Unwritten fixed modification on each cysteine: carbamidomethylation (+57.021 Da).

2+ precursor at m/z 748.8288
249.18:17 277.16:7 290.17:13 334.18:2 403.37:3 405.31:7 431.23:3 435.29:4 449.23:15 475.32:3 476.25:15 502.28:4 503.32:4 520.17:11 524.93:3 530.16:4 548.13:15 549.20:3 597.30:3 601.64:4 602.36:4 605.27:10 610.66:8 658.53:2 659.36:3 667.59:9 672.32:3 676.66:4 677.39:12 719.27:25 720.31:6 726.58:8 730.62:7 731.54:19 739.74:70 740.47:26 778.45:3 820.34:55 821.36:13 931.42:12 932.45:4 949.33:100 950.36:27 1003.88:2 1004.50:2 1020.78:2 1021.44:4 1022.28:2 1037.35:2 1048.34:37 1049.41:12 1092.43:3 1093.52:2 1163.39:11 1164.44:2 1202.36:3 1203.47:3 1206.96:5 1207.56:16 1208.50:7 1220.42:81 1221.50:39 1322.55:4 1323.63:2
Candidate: YLGDVETNEADDR, 99%
Molecular formula: C61H93N17O27; Calculated mass: 1495.6427 Da; Error: +0.2 ppm; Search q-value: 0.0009; Protein: DNA-directed RNA polymerase subunit gamma (rpoC1, Q55085); Location: 560-572; Observed mass: 1495.643 Da; Order not fixed by the main ion series: none
Matched peaks: 290.17: y2; 405.31: y3; 476.25: y4; 605.27: y5; 719.27: y6; 820.34: y7; 949.33: y8; 475.32: y8(2+); 1048.34: y9; 524.93: y9(2+); 1163.39: y10; 1220.42: y11; 667.59: y12(2+); 277.16: b2; 334.18: b3; 449.23: b4; 548.13: b5; 677.39: b6; 778.45: b7; 1021.44: b9; 1092.43: b10; 1207.56: b11; 1322.55: b12; 931.42: y8-H2O; 1202.36: y11-H2O; 431.23: b4-H2O; 530.16: b5-H2O; 659.36: b6-H2O; 1004.50: b9-NH3; 249.18: a2; 520.17: a5; 739.74: precursor-H2O(2+); 549.20: b5 13C; 720.31: y6 13C; 821.36: y7 13C; 950.36: y8 13C; 1022.28: b9 13C; 1049.41: y9 13C; 1093.52: b10 13C; 1164.44: y10 13C; 1208.50: b11 13C; 1221.50: y11 13C; 1323.63: b12 13C

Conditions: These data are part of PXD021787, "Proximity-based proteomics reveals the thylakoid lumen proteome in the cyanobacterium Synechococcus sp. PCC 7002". Organisms in this study: Synechococcus sp. and Picosynechococcus sp. PCC 7002. The sample: strain: PCC 7002; material: cells; medium: A+ medium, 37 °C, continuous light; treatment: biotin-phenol 2.5 mM 30 min then H2O2 10 mM 1 min (APEX2 labelling); extract: streptavidin enrichment of biotinylated proteins, on-bead trypsin digest. Enzyme used for proteolysis: trypsin. Instrument for these spectra: Q Exactive HF-X. The fragment scans are low resolution (about ±0.5 m/z).